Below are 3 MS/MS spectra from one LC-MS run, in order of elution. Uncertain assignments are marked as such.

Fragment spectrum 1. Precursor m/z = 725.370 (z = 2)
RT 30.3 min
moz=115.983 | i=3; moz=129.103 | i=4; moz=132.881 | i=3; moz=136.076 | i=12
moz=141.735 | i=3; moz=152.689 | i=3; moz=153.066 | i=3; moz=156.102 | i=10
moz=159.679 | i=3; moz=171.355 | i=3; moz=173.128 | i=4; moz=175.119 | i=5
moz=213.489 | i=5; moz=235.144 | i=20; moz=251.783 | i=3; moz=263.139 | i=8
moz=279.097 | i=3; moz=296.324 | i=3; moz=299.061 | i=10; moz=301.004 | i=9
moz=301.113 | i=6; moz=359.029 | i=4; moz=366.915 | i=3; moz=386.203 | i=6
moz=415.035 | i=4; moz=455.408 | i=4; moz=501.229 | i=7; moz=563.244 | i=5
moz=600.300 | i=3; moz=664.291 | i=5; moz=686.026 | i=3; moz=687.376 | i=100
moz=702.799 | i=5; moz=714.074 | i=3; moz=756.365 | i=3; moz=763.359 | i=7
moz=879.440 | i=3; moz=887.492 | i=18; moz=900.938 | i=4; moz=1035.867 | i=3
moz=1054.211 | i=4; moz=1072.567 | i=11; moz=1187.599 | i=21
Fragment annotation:
immonium Y	136.076
y1	175.119
a2	235.144
b2	263.139
internal YD	279.097
internal DGQ	301.113
internal GQK[Lactyl]	386.203
b9-17^2	501.229
b5	563.244
y7	687.376
b6	763.359
y8	887.492
y10	1072.567
y11	1187.599
Likeliest peptide: VYDGQK[Lactyl]PGTSGLR, probability 40%; or anything else, probability 60%

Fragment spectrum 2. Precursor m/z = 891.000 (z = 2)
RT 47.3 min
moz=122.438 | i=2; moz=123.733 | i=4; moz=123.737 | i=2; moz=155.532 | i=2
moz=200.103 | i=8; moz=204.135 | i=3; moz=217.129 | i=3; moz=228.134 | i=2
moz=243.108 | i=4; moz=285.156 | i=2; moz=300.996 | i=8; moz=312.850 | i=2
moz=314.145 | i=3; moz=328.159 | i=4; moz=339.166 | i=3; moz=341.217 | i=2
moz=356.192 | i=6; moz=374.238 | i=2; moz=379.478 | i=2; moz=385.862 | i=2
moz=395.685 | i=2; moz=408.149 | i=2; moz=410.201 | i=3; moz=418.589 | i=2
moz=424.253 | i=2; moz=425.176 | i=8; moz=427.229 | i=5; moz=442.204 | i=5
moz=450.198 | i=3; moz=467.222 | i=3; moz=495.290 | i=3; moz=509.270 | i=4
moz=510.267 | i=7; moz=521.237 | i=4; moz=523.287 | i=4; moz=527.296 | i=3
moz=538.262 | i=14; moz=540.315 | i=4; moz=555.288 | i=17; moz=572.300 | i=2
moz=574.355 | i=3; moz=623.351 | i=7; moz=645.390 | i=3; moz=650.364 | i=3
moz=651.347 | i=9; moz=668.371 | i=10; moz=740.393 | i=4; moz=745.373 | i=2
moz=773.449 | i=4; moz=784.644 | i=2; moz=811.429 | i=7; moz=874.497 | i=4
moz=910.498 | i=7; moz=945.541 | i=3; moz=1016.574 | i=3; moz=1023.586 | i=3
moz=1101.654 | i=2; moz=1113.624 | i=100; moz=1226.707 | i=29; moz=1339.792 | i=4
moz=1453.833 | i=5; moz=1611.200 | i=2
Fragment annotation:
b3	200.103
y2	204.135
internal NI	228.134
internal QN	243.108
internal AQN	314.145
b4	328.159
internal NII	341.217
internal QNI	356.192
y4	374.238
b5-17	425.176
internal AQNI	427.229
b5	442.204
a6	527.296
b6-17	538.262
b6	555.288
y5	574.355
y6	645.390
b7-18	650.364
b7-17	651.347
b7	668.371
y8	773.449
y9	874.497
y10	945.541
y11	1016.574
y12	1113.624
y13	1226.707
y14	1339.792
y15	1453.833
Likeliest peptide: GAAQNIIPAATGAAK[Lactyl]AVGK, probability 90%
PTMs: lactylation on K15; Monoisotopic mass: 1779.9843 Da; Bonds covered: 13 of 18

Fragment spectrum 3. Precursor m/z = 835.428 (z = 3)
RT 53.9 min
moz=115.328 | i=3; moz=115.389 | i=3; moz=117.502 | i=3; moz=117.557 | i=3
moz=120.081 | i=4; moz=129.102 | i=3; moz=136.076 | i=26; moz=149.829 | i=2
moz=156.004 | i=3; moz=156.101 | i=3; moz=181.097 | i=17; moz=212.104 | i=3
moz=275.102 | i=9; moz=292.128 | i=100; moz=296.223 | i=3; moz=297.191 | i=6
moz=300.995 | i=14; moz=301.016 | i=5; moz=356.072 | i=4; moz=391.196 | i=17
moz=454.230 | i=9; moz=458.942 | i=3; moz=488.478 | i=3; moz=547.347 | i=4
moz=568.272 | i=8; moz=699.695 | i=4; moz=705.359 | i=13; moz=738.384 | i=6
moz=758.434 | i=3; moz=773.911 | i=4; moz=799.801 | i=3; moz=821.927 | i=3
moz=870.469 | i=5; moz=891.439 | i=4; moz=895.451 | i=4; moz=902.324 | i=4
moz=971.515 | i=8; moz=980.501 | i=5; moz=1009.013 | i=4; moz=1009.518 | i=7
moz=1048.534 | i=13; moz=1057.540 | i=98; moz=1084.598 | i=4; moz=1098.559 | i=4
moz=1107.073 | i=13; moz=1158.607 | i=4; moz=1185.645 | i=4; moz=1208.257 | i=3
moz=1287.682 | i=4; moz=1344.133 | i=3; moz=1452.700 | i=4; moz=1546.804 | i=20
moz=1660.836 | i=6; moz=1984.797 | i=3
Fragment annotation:
y1-18	129.102
immonium Y	136.076
internal NP	212.104
b2-17	275.102
b2	292.128
b3	391.196
internal LENP	454.230
y4	547.347
internal PGGLEN	568.272
y19^3	705.359
y20^3	738.384
y13^2	773.911
y14-18^2	821.927
y7	870.469
y15^2	895.451
y8	971.515
y17^2	980.501
y18^2	1009.013
y18^2 iso1	1009.518
y19-18^2	1048.534
y19^2	1057.540
y9	1084.598
y20-17^2	1098.559
y20^2	1107.073
y10	1185.645
y13	1546.804
y14	1660.836
Likeliest peptide: YQVPGGLENPYTTLTAHDLTK[Carboxymethyl]K, probability 70%; or anything else, probability 30%

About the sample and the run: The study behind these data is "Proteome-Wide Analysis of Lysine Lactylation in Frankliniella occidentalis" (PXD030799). In terms of species, the sample is from Frankliniella sp. BIOUG14947-G11. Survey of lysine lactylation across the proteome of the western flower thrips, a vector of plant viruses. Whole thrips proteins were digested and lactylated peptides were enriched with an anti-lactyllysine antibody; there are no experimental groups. Peptides were produced with trypsin as the protease. The fragmentation method was HCD, and the measurements were made on Q Exactive HF.